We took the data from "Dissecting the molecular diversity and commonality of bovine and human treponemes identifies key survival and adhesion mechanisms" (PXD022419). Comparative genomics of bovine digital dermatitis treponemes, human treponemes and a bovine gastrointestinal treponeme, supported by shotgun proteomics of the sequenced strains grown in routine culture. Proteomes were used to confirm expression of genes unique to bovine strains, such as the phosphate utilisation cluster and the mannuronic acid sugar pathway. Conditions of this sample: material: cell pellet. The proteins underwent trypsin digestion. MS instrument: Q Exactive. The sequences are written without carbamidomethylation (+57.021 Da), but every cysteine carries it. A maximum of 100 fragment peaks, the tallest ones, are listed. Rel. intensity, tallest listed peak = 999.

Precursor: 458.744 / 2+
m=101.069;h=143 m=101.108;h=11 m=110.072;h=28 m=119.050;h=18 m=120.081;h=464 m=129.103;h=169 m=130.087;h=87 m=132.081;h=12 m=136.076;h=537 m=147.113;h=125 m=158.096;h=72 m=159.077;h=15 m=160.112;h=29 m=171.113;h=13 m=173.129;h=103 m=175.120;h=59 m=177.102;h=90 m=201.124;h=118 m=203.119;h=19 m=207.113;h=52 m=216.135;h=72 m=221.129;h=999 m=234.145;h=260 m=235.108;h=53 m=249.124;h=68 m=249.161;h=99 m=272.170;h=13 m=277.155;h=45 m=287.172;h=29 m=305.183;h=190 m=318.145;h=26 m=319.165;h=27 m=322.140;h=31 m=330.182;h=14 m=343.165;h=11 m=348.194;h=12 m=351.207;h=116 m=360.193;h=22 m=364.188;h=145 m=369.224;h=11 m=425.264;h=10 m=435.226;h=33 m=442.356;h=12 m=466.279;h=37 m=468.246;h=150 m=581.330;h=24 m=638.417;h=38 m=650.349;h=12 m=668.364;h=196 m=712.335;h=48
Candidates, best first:
#1 TFSLYASK | confident, 99%
Chemical formula: C43H65N9O13; Theoretical neutral mass: 915.4702 Da; Share of listed intensity explained: 83%; Cleavages seen: 6 of 7; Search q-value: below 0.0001; Observed mass: 915.473 Da; Order taken from the database: T1-F2
Annotated peaks: a2 at 221.13 | immonium Y at 136.08 | immonium F at 120.08 | y2 at 234.15 | y6 at 668.36 | y3 at 305.18 | y1-18 at 129.10 | y4 at 468.25 | int. SLY at 364.19 | y1 at 147.11 | int. SL at 201.12 | int. SL-28 at 173.13 | int. LY-28 at 249.16 | y1-17 at 130.09 | y2-18 at 216.14 | b2 at 249.12 | int. FS at 235.11 | int. FS-28 at 207.11 | int. LY at 277.16 | int. SLYA at 435.23 | int. YAS at 322.14 | y3-18 at 287.17 | b3-18 at 318.15 | y5 at 581.33 | int. AS at 159.08 | int. FSL-18 at 330.18 | y6-18 at 650.35 | int. FSL at 348.19 | immonium K at 101.11